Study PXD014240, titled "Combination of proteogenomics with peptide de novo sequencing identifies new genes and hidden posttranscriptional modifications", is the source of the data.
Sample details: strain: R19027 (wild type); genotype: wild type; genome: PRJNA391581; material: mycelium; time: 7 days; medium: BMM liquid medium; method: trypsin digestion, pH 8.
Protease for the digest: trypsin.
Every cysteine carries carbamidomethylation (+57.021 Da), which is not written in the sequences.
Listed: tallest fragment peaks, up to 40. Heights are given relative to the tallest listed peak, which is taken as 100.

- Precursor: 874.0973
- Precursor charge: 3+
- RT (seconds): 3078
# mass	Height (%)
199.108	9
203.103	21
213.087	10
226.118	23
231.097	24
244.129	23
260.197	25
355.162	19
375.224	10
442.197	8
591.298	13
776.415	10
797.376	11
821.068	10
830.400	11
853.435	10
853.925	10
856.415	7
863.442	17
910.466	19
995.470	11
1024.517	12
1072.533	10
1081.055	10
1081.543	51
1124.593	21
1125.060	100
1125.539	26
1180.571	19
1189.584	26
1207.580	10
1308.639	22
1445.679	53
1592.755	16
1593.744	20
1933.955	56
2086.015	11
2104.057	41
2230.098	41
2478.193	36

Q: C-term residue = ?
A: Lysine, symbol K.

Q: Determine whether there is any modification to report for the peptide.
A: No.

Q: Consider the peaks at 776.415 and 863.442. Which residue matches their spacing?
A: The spacing of 87.027 matches serine (S), whose residue mass is 87.032.

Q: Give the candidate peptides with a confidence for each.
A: AATESGGIDLLFHTNTESGKTDDLK
P(correct): 0.99

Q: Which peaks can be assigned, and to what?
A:
- internal TE-CO, 203.10
- internal TE-H2O, 213.09
- b3-H2O, 226.12
- internal TE, 231.10
- b3, 244.13
- y2, 260.20
- b4-H2O, 355.16
- y3, 375.22
- b5-H2O, 442.20
- y5, 591.30
- y7, 776.42
- y8, 863.44
- y20-NH3(2+), 1072.53
- y22-NH3(2+), 1180.57
- y11, 1207.58
- y12, 1308.64
- y13, 1445.68
- y14, 1592.76
- y17, 1933.96
- y19, 2104.06
- y21-H2O, 2230.10
- y23, 2478.19

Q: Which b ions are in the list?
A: b3.